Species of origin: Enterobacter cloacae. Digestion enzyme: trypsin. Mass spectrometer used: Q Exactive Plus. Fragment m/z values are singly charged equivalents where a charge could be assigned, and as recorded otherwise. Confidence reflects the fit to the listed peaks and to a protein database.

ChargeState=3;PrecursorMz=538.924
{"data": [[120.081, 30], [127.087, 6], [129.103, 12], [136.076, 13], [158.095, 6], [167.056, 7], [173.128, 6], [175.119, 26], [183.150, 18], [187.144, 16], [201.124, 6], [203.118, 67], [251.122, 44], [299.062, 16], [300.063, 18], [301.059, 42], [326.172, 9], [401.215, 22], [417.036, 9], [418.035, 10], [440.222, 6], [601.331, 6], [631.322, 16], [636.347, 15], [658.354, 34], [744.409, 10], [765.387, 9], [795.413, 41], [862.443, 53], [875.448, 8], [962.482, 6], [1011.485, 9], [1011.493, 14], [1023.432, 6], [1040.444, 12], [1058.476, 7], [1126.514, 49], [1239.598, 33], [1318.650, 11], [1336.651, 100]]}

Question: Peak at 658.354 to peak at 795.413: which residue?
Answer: Gap 137.059: histidine (H), residue mass 137.059.

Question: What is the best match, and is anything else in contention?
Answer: FMPLDSEHGTVPER (near certain)

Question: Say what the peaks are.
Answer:
120.081: immonium F
158.095: y1-NH3
173.128: int. TV-CO
175.119: y1
201.124: int. TV
251.122: a2
326.172: int. PLD
401.215: y3
601.331: y5
658.354: y6
795.413: y7
1011.485: y9
1126.514: y10
1239.598: y11
1318.650: y12-H2O
1336.651: y12